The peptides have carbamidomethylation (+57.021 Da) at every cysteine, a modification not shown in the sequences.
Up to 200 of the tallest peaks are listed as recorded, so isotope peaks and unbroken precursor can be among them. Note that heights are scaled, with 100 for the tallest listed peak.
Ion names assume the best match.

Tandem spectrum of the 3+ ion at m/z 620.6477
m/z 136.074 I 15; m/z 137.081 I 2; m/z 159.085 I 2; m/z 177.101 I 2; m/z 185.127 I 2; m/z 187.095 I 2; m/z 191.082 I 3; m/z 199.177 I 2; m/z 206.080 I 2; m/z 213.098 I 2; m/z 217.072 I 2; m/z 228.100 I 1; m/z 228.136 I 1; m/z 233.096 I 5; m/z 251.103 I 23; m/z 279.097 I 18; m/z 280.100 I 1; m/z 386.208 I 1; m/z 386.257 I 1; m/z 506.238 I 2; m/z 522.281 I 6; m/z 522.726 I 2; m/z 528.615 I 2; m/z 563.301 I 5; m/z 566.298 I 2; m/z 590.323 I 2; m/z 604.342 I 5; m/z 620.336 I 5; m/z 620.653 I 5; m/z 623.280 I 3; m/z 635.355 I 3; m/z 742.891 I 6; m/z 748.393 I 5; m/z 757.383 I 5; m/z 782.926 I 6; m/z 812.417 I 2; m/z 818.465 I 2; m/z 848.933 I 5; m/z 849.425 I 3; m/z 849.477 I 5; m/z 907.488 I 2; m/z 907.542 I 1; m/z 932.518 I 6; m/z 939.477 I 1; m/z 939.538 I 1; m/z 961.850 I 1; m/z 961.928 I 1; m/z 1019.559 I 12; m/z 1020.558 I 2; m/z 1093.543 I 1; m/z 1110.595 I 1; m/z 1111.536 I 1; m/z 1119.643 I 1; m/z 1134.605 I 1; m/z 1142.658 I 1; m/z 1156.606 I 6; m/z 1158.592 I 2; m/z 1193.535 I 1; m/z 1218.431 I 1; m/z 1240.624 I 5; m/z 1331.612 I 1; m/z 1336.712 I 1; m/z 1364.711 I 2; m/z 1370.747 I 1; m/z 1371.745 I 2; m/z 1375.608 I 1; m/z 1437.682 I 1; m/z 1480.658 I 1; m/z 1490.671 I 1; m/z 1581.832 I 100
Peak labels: 136.07 imm(Y), 251.10 a2+, 279.10 b2+, 280.10 b2+ M+1, 604.34 y5+, 635.36 y11++, 742.89 y13++, 818.47 y7+, 848.93 y15++, 932.52 y8+, 1019.56 y9+, 1020.56 y9+ M+1, 1156.61 y10+, 1370.75 y12+, 1581.83 y14+
Rank 1: YDPNTLHSNLTSLWAK
Match confidence: 99%
Molecular formula: C84H126N22O26; Calculated mass: 1858.9214 Da; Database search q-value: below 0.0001; Stretches of unproven order: L10-T11, S12-K16

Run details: Recorded for this sample: organism: Schwanniomyces etchellsii; strain: CECT 11406; material: yeast cells. Peptides were generated by digestion with trypsin. Acquisition was done on TripleTOF 6600+.